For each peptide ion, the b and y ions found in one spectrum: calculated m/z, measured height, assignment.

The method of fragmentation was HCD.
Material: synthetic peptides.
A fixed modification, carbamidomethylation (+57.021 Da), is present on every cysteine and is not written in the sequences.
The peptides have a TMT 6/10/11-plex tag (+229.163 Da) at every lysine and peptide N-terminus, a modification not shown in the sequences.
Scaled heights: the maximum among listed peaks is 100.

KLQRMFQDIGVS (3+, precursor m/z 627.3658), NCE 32
106.050	14	y1
205.118	12	y2
262.140	2	y3
294.218	4	b1 2+
492.840	4	b4 2+
631.894	4	b6 2+
695.923	6	b7 2+
753.437	90	b8 2+
809.979	20	b9 2+
838.490	100	b10 2+
888.024	4	b11 2+

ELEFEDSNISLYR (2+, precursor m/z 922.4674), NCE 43
175.119	62	y1
338.182	14	y2
359.213	100	b1
451.266	8	y3
472.297	35	b2
538.298	11	y4
601.339	63	b3
651.382	5	y5
748.408	28	b4
765.425	4	y6
852.457	37	y7
877.450	14	b5
967.484	6	y8
992.477	24	b6
1079.509	8	b7
1096.527	3	y9
1193.552	9	b8
1243.595	4	y10
1372.638	1	y11
1485.722	2	y12

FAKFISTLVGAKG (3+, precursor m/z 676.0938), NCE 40
377.239	17	b1
403.270	20	b3 2+
433.297	24	y2
448.276	13	b2
476.805	50	b4 2+
504.334	20	y3
533.347	30	b5 2+
561.356	100	y4
576.863	46	b6 2+
627.387	60	b7 2+
660.424	49	y5
683.929	29	b8 2+
733.463	11	b9 2+
761.974	10	b10 2+
773.508	19	y6
797.492	8	b11 2+
805.534	10	b3
825.521	10	y12 2+
874.556	11	y7
952.602	11	b4
961.588	28	y8
1074.672	8	y9
1221.740	7	y10
1366.850	7	b8

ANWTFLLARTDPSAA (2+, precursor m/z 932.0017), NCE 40
301.207	74	b1
345.177	28	y4
415.250	92	b2
601.330	39	b3
651.880	13	b9 2+
702.377	58	b4
759.917	100	b11 2+
788.390	10	y8
849.446	80	b5
901.474	12	y9
962.530	59	b6
1014.558	8	y10
1075.614	21	b7
1146.651	22	b8
1161.626	10	y11
1262.674	12	y12

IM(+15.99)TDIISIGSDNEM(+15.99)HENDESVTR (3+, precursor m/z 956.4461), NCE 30
175.119	40	y1
276.167	18	y2
343.254	53	b1
375.235	12	y3
462.267	45	y4
490.290	12	b2
543.744	55	y9 2+
591.310	64	y5
617.262	13	y10 2+
681.783	6	y11 2+
706.364	90	b4
738.805	19	y12 2+
819.448	87	b5
820.380	64	y7
868.345	8	y15 2+
932.532	63	b6
949.422	100	y8
968.403	6	y17 2+
1019.564	53	b7
1086.481	77	y9
1132.649	19	b8
1139.014	8	b18 2+
1189.670	9	b9
1203.536	6	b19 2+
1233.516	9	y10
1276.702	12	b10
1391.729	18	b11
1634.814	9	b13
1735.682	15	y15
1935.798	6	y17

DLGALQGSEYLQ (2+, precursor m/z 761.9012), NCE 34
147.076	89	y1
260.160	45	y2
345.197	25	b1
458.281	13	b2
515.303	14	b3
586.340	100	b4
699.424	84	b5
827.482	66	b6
884.504	23	b7
971.536	20	b8
1100.578	88	b9
1263.642	36	b10
1376.726	5	b11

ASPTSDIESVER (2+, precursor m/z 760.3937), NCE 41
175.119	82	y1
301.207	59	b1
304.162	9	y2
388.239	47	b2
403.230	6	y3
485.292	1	b3
490.262	47	y4
586.340	11	b4
619.305	9	y5
673.372	7	b5
732.389	77	y6
788.399	100	b6
847.416	8	y7
901.483	12	b7
934.448	9	y8
1030.525	13	b8
1035.495	8	y9
1117.557	8	b9
1132.548	26	y10
1219.580	15	y11

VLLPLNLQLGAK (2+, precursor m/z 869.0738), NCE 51
329.239	100	b1
376.276	11	y1
442.323	56	b2
447.313	5	y2
504.334	11	y3
555.407	19	b3
617.418	6	y4
745.477	1	y5
765.544	1	b5
879.586	1	b6

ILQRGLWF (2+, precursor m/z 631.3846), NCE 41
166.086	23	y1
343.254	100	b1
352.166	31	y2
370.753	35	b4 2+
399.263	27	b5 2+
455.805	55	b6 2+
456.338	74	b2
548.845	27	b7 2+
584.397	69	b3
806.431	18	y6
910.604	18	b6
919.515	68	y7